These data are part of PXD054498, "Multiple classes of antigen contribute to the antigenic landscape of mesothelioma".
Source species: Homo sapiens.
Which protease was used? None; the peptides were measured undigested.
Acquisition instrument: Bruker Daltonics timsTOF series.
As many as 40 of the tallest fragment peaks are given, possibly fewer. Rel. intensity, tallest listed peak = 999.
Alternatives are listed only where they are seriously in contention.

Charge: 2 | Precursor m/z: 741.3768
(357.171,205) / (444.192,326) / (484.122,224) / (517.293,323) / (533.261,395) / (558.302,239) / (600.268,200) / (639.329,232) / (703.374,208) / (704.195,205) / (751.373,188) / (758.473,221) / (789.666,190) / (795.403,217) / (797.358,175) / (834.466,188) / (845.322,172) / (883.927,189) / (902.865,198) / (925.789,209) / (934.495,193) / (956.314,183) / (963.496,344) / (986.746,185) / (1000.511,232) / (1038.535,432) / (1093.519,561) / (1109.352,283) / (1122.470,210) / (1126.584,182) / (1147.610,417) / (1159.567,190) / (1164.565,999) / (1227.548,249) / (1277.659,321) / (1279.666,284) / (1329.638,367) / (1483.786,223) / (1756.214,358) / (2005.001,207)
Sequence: VEQSYQKVMALW - 0.90
Elemental formula: C68H104N16O19S | Calculated mass: 1480.7384 Da | Matched intensity: 28% | Cleavages seen: 5 of 11 | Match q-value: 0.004 | Protein's organism: Homo sapiens | Order not shown by the fragments: V1-Q3, Y5-M9
Fragment matches:
(357.171,205) <b3> / (444.192,326) <b4> / (484.122,224) <unassigned> / (517.293,323) <unassigned> / (533.261,395) <unassigned> / (558.302,239) <unassigned> / (600.268,200) <unassigned> / (639.329,232) <b11^2> / (703.374,208) <unassigned> / (704.195,205) <unassigned> / (751.373,188) <unassigned> / (758.473,221) <unassigned> / (789.666,190) <unassigned> / (795.403,217) <unassigned> / (797.358,175) <unassigned> / (834.466,188) <unassigned> / (845.322,172) <unassigned> / (883.927,189) <unassigned> / (902.865,198) <unassigned> / (925.789,209) <unassigned> / (934.495,193) <unassigned> / (956.314,183) <unassigned> / (963.496,344) <unassigned> / (986.746,185) <unassigned> / (1000.511,232) <unassigned> / (1038.535,432) <y8> / (1093.519,561) <b9> / (1109.352,283) <unassigned> / (1122.470,210) <unassigned> / (1126.584,182) <unassigned> / (1147.610,417) <unassigned> / (1159.567,190) <unassigned> / (1164.565,999) <b10> / (1227.548,249) <unassigned> / (1277.659,321) <b11> / (1279.666,284) <unassigned> / (1329.638,367) <unassigned> / (1483.786,223) <unassigned> / (1756.214,358) <unassigned> / (2005.001,207) <unassigned>